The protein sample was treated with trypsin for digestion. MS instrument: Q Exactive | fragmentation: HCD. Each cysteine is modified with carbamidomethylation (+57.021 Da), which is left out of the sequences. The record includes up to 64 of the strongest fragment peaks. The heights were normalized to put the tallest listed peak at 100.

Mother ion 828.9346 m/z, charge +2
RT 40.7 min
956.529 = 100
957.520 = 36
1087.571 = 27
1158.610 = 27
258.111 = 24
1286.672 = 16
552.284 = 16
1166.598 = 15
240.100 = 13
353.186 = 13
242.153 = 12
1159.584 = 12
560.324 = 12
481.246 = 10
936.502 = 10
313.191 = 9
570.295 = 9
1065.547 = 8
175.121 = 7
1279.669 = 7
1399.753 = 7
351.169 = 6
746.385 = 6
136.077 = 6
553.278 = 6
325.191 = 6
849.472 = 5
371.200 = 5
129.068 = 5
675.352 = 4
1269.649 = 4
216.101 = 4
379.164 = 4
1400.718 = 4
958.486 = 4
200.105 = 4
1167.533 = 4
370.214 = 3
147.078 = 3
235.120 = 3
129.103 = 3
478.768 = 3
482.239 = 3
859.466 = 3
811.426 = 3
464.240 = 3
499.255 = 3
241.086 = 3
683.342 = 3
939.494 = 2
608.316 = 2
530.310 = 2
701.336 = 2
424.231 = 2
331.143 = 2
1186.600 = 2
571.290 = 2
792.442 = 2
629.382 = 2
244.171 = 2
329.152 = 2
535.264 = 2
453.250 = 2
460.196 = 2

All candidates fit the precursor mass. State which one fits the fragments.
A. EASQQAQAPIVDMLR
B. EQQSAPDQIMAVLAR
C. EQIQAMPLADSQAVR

EQIQAMPLADSQAVR, listed as C. b and y ions with a match: 1 for A, 3 for B and 16 for C.

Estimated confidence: firm
Peak assignments: 175.121 = y1 | 200.105 = internal-QA | 216.101 = internal-SQ | 240.100 = b2-H2O | 241.086 = b2-NH3 | 242.153 = internal-QI | 258.111 = b2 | 313.191 = internal-IQA | 353.186 = b3-H2O | 370.214 = internal-QIQ | 371.200 = b3 | 478.768 = y9++ | 481.246 = b4-H2O | 499.255 = b4 | 552.284 = b5-H2O | 560.324 = y5 | 570.295 = b5 | 571.290 = y11-NH3++ | 675.352 = y6 | 701.336 = b6 | 746.385 = y7 | 859.466 = y8 | 939.494 = y9-NH3 | 956.529 = y9 | 1087.571 = y10 | 1158.610 = y11 | 1269.649 = y12-NH3 | 1286.672 = y12 | 1399.753 = y13